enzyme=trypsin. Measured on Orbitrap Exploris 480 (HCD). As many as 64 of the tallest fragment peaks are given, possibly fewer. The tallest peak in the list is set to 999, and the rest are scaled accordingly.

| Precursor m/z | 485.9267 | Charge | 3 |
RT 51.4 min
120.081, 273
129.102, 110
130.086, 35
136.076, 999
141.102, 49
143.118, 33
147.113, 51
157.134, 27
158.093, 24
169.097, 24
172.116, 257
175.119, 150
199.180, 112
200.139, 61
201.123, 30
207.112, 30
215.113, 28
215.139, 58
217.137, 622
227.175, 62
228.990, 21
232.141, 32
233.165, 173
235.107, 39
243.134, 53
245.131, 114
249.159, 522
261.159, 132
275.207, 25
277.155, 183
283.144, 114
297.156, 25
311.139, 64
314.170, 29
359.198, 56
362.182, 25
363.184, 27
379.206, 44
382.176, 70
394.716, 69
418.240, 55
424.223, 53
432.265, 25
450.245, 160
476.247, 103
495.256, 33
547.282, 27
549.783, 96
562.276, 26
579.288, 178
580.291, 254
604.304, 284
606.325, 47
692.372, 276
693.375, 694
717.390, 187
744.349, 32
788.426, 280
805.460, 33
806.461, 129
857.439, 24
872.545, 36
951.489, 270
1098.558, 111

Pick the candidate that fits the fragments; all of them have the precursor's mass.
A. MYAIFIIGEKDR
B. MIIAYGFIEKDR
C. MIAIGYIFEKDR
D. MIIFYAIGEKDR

Candidate D.

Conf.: 99%
Annotated peaks:
m/z 120.081: F immonium
m/z 136.076: Y immonium
m/z 158.093: y1-17
m/z 175.119: y1
m/z 199.180: internal-II-28
m/z 207.112: internal-YA-28
m/z 217.137: a2
m/z 227.175: internal-II
m/z 233.165: internal-IF-28
m/z 235.107: internal-YA
m/z 245.131: b2
m/z 261.159: internal-IF
m/z 283.144: internal-FY-28
m/z 311.139: internal-FY
m/z 359.198: y6^2
m/z 382.176: internal-FYA
m/z 394.716: y7^2
m/z 418.240: y3
m/z 424.223: internal-IFY
m/z 476.247: y8^2
m/z 495.256: internal-IFYA
m/z 547.282: y4
m/z 549.783: y9^2
m/z 604.304: y5
m/z 606.325: y10^2
m/z 717.390: y6
m/z 788.426: y7
m/z 951.489: y8
m/z 1098.558: y9